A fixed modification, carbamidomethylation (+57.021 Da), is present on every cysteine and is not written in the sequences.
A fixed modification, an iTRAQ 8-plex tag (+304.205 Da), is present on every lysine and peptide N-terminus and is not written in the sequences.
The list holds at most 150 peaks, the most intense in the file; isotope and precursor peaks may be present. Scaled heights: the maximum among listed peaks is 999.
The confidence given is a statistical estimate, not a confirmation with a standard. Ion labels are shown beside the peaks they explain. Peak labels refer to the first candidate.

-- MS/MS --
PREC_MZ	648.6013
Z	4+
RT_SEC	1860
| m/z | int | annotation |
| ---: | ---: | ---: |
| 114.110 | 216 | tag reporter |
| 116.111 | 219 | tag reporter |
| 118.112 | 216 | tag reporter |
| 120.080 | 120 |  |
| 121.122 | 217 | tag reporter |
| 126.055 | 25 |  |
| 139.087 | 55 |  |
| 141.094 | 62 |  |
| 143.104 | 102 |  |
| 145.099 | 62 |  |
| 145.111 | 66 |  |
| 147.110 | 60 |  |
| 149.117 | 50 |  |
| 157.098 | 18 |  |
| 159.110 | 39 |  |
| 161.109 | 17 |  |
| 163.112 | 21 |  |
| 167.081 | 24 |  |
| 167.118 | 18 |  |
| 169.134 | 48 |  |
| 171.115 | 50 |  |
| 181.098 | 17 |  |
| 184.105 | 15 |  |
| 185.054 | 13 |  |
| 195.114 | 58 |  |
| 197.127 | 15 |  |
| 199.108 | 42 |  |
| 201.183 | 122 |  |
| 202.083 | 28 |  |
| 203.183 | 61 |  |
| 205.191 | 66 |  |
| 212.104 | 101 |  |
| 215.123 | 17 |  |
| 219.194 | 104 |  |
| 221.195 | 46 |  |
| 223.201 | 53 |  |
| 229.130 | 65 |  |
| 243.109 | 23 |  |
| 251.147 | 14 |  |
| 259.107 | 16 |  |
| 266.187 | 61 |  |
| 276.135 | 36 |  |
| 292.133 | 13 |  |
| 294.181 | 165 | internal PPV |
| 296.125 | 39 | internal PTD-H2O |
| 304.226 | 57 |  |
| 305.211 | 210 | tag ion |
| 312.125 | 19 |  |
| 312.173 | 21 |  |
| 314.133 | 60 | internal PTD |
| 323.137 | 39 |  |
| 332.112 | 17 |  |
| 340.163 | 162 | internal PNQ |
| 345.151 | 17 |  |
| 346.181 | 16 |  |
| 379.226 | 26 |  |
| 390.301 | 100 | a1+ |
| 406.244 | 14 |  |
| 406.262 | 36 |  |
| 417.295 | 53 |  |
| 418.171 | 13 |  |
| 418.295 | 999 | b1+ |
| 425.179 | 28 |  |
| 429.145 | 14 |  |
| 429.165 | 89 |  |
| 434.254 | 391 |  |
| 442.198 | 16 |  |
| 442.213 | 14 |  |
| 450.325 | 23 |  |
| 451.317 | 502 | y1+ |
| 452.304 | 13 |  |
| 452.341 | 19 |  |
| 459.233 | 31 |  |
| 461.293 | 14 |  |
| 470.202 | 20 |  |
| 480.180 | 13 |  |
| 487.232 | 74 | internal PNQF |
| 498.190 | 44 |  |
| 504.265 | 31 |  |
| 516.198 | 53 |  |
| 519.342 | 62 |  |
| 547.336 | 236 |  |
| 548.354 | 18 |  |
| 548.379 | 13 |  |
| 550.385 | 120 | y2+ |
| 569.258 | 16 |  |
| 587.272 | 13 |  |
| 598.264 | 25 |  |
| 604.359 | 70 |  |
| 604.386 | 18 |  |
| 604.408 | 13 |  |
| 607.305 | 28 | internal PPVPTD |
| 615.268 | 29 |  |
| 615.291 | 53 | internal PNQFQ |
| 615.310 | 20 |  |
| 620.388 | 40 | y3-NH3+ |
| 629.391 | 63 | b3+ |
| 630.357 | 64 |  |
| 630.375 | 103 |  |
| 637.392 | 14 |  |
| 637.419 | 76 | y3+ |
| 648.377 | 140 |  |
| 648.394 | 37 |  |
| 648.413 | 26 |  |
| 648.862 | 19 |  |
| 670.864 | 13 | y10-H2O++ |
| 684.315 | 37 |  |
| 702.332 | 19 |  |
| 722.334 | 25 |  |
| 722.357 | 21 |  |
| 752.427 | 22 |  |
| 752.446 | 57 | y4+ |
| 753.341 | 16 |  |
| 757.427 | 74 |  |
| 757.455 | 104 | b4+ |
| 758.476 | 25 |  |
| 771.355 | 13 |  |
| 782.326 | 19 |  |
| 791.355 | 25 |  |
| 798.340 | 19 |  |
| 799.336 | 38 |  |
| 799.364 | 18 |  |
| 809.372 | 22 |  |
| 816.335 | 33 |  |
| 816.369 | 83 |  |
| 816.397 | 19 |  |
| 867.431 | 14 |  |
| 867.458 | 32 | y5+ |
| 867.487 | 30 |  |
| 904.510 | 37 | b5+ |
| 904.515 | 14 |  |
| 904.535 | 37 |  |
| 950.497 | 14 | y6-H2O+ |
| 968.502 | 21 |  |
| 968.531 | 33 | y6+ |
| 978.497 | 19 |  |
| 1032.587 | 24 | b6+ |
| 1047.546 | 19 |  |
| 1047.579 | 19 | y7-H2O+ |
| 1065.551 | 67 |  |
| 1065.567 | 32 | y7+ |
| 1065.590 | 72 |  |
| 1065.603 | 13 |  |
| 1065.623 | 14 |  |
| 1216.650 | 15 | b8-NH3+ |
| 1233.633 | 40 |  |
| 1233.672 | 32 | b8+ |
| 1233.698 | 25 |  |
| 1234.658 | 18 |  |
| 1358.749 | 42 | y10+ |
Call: IPNQFQSNPPVPTDDSVK
Estimated confidence: 0.99
Modifications: only the fixed ones | Calculated mass: 2590.3852 Da | Cleavages seen: 13 of 17 | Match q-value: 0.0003 | Source protein: Heme-binding protein 1 (HEBP1, A0ABI7ZAW6) | Position in protein: 180-197 | Species: Felis catus | Precursor neutral mass: 2590.376 Da

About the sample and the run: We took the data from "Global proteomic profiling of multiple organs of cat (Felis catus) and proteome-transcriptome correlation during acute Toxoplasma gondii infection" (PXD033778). Sample species: Felis catus. Digestion protease: trypsin. The data come from TripleTOF 5600.